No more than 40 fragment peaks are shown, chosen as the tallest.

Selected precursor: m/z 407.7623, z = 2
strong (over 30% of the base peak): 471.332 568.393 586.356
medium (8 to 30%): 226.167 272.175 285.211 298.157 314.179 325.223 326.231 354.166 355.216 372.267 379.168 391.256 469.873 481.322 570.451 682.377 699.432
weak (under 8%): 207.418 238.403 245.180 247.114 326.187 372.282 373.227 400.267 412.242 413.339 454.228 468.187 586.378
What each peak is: 568.393 y5 | 471.332 y4 | 325.223 int. PVK | 372.267 y3 | 326.187 b3-18
Leading candidate: VFPVKPK
Estimated probability: 0.85
PTMs: none
Monoisotopic mass: 813.5113 Da
Precursor error: -1.5 ppm
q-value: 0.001
Neutral mass: 813.510 Da

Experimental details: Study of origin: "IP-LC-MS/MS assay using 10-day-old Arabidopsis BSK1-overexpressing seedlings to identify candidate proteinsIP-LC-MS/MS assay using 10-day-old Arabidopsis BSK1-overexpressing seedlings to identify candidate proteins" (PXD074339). Sample origin: Arabidopsis thaliana. The peptides result from digestion with trypsin. Fragmentation by CID; spectra measured on timsTOF Pro.